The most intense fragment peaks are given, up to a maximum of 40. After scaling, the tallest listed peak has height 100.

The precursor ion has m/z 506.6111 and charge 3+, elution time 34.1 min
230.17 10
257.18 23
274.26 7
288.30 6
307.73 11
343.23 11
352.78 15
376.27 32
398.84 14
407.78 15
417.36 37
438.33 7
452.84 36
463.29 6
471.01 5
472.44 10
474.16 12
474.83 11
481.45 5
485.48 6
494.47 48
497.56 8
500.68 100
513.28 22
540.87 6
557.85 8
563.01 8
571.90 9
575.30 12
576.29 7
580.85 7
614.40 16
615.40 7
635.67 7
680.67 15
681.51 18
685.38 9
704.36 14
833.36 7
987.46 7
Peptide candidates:
  [TMT6plex]-HAHEEATHK[TMT6plex]	99%
Mods: a TMT 6/10/11-plex tag on the N-terminus and a TMT 6/10/11-plex tag on K9
Calculated monoisotopic mass: 1516.8152 Da
Mass error: -2.5 ppm
Bond coverage: 7 of 8
Protein: Dedicator of cytokinesis 2 (Dock2, A0A8I5ZRT6)
Location: 185-193
Measured neutral mass: 1516.811 Da
Residues whose order the peaks leave open: H1-A2
Peak assignments: 257.18 (y2++); 288.30 (b3++); 307.73 (y3++); 343.23 (y4++); 352.78 (b4++); 376.27 (y1); 398.84 (y5-H2O++); 407.78 (y5++); 417.36 (b5++); 438.33 (b2); 452.84 (b6++); 463.29 (y6-H2O++); 472.44 (y6++); 494.47 (b7-H2O++); 500.68 (precursor-H2O+++); 513.28 (y2); 540.87 (y7++); 563.01 (b8-H2O++); 571.90 (b8++); 575.30 (b3); 614.40 (y3); 615.40 (y3 13C); 685.38 (y4); 704.36 (b4); 833.36 (b5); 987.46 (b7-H2O)

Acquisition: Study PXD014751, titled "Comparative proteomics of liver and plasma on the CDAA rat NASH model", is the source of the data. The material is from Rattus norvegicus. Conditions of this sample: strain: Han Wistar (RjHan:WI); time: 12 weeks on diet; diet: CDAA and CSAA animals mixed in one TMT plex. The enzyme used for digestion was trypsin. The fragmentation method was CID, and the measurements were made on Orbitrap Fusion Lumos. Fragment tolerance: 0.5 m/z.